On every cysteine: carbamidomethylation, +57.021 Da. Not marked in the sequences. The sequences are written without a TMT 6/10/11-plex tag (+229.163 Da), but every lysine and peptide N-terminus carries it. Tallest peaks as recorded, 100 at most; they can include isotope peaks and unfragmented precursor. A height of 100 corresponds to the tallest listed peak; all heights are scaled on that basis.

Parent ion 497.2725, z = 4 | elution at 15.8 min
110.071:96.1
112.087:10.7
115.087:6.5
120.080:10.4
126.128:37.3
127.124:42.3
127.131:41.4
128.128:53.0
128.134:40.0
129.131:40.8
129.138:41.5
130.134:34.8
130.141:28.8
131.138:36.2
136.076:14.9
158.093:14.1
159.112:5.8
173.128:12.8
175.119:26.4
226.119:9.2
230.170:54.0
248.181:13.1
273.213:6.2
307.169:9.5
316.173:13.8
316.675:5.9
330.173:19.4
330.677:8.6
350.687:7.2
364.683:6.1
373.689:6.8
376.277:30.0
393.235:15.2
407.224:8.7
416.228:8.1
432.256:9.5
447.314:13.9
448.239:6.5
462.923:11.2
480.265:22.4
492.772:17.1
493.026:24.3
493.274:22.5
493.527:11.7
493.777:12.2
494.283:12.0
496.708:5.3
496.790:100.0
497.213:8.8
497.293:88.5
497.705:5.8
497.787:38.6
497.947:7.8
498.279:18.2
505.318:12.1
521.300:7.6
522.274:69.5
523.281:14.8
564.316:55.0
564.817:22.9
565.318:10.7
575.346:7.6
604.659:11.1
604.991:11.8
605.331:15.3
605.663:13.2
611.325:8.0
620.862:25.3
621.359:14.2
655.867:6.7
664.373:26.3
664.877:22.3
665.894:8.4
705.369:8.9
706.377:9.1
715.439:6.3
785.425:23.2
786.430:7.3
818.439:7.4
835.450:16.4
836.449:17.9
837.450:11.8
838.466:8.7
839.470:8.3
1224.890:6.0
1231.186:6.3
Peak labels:
175.119	y1 +R
432.256	y4 +LSG
785.425	y7 +PQQ
564.316	y10²⁺ +SVR
620.862	y11²⁺ +I
664.373	y12²⁺ +S
393.235	b1 +Y
522.274	b2 +E
330.173	b3²⁺ +H
373.689	b4²⁺ +S
604.659	b14³⁺
158.093	y1-NH3
655.867	y12-NH3²⁺
364.683	b4-H2O²⁺
705.369	b10-NH3²⁺
492.772	parent-H2O⁴⁺
493.026	parent-NH3⁴⁺
226.119	PQ internal
110.071	imm. H
112.087	imm. R-NH3
136.076	imm. Y
230.170	tag ion
126.128	reporter
127.124	reporter
127.131	reporter
128.128	reporter
128.134	reporter
129.131	reporter
129.138	reporter
130.134	reporter
130.141	reporter
131.138	reporter
330.677	b3²⁺ 13C
493.274	parent-NH3⁴⁺ 13C
493.527	parent-NH3⁴⁺ 13C2
493.777	parent-NH3⁴⁺ 13C3
523.281	b2 13C
564.817	y10²⁺ 13C
565.318	y10²⁺ 13C2
604.991	b14³⁺ 13C
621.359	y11²⁺ 13C
664.877	y12²⁺ 13C
786.430	y7 13C
Candidate: YEHSISVRPQQLSGR
Confidence: 0.99
Mods: only the fixed ones | Elemental formula: C83[13C]4H141N26[15N]O26 | Calculated monoisotopic mass: 1985.0646 Da | Precursor error: -1.8 ppm | Backbone bonds with an ion: 8 of 14 | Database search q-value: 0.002 | Neutral mass: 1985.061 Da | Order not fixed by the main ion series: S6-R8, P9-Q11, L12-G14

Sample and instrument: Sampled organism(s): Homo sapiens. Sample conditions: material: vitreous humor. Proteins were digested with trypsin. The peptide ions were fragmented by HCD; the mass spectrometer was Orbitrap Exploris 480.